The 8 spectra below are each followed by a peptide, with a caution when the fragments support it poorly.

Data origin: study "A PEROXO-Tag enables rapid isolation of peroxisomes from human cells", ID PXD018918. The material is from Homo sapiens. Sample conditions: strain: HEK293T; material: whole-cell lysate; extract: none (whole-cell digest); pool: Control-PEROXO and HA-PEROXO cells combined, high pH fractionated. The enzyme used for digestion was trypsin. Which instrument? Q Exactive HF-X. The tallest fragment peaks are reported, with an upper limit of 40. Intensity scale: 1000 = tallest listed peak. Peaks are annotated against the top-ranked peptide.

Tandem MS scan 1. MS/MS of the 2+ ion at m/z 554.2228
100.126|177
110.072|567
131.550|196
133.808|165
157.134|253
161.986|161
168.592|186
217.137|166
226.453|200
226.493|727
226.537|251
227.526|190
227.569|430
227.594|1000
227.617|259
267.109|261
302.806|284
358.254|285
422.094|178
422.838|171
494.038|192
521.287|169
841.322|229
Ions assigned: 841.322 (y7), 267.109 (b2), 110.072 (imm H)
Assignment: HEASDFPC(mmts)R (tentative, 60%)
Neutral mass: 1106.431 Da

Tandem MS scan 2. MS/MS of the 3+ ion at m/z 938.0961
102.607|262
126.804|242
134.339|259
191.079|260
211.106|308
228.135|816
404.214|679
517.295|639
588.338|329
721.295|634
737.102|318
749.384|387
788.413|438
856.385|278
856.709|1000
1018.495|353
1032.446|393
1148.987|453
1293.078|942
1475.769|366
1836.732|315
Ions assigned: 404.214 (y3), 517.295 (y4), 588.338 (y5), 788.413 (y7), 1018.495 (y9), 1032.446 (y18^2), 1293.078 (y23^2), 228.135 (b2), 749.384 (b7), 211.106 (b2-NH3)
Assignment: VQPPPETPAEEEMETETEAEALQEK (good, 90%)
Mods: none
Source protein: Proline-, glutamic acid- and leucine-rich protein 1 (PELP1, Q8IZL8)
Protein positions: 1076-1100
Neutral mass: 2811.266 Da

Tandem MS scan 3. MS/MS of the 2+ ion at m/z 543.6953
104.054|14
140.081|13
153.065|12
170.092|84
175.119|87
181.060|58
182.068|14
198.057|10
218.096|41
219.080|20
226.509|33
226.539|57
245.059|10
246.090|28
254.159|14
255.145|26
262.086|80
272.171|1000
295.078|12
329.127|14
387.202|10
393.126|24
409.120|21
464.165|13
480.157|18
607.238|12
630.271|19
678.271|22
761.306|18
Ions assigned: 175.119 (y1), 272.171 (y2), 387.202 (y3), 607.238 (y5), 678.271 (y6), 262.086 (b2), 409.120 (b3), 480.157 (b4), 254.159 (y2-H2O), 255.145 (y2-NH3), 761.306 (y7-CH4SO), 245.059 (b2-NH3), 219.080 (int M(ox)A), 295.078 (int M(ox)M(ox)), 104.054 (imm M)
Assignment: NM(ox)M(ox)AAC(mmts)DPR (firm, 99%)
Mods: oxidation on M2, oxidation on M3 and methylthio (MMTS) blocking on C6
Neutral mass: 1085.376 Da

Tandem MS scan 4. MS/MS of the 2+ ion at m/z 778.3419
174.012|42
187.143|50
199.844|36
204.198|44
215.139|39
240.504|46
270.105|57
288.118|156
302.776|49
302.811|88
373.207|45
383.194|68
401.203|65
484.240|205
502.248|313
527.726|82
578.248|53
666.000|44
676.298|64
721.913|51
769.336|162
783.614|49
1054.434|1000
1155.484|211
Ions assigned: 1054.434 (y8), 527.726 (y8^2), 1155.484 (y9), 578.248 (y9^2), 288.118 (b3), 401.203 (b4), 502.248 (b5), 676.298 (y11-H2O^2), 270.105 (b3-H2O), 383.194 (b4-H2O), 484.240 (b5-H2O), 373.207 (a4), 769.336 (precursor-H2O^2), 187.143 (int TL-CO), 215.139 (int TL)
Assignment: ADTLTPEEC(mmts)QQFK (good, 90%)
Mods: methylthio (MMTS) blocking on C9
Source protein: Septin-7 (SEPTIN7, Q16181)
Protein positions: 196-208
Neutral mass: 1554.669 Da

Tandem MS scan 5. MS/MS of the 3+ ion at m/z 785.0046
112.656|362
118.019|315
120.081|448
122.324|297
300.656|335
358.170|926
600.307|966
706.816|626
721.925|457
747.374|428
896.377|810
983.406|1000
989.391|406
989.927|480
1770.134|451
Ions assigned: 600.307 (y6), 300.656 (y6^2), 747.374 (y7), 896.377 (y8), 983.406 (y9), 358.170 (b4), 120.081 (imm F)
Assignment: TAGQPEGGPGADFGQSC(mmts)FPAEAGR (tentative, 60%)
Neutral mass: 2351.992 Da

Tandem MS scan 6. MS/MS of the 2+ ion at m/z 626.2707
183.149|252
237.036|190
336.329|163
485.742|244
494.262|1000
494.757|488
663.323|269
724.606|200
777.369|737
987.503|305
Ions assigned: 663.323 (y7), 777.369 (y8), 987.503 (y10), 494.262 (y10^2), 485.742 (y10-NH3^2), 237.036 (a2)
Assignment: DC(mmts)PLNAEAASSK (good, 90%)
Mods: methylthio (MMTS) blocking on C2
Source protein: AP-1 complex subunit beta-1 (AP1B1, Q10567)
Protein positions: 865-876
Neutral mass: 1250.527 Da

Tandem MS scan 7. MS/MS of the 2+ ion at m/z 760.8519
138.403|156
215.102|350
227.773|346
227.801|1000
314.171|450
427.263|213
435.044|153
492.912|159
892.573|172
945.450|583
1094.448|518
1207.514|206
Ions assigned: 945.450 (y9), 1094.448 (y10), 215.102 (b2), 314.171 (b3)
Assignment: DVVIC(mmts)PDASLEDAK (good, 90%)
Mods: methylthio (MMTS) blocking on C5
Source protein: Parkinson disease protein 7 (PARK7, Q99497)
Protein positions: 49-62
Neutral mass: 1519.689 Da

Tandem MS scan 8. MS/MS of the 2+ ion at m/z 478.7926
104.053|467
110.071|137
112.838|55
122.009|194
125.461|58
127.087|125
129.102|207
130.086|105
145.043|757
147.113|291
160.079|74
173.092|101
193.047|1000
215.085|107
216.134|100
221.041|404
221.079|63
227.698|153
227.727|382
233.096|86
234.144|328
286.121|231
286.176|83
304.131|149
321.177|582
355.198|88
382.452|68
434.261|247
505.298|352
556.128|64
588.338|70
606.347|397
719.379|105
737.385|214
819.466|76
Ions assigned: 147.113 (y1), 234.144 (y2), 321.177 (y3), 434.261 (y4), 129.102 (y1-H2O), 130.086 (y1-NH3), 216.134 (y2-H2O)
Assignment: KPLPSISSK (firm, 98%)
Mods: none
Source protein: Coiled-coil domain-containing protein 116 (CCDC116, Q8IYX3)
Protein positions: 413-421
Neutral mass: 955.571 Da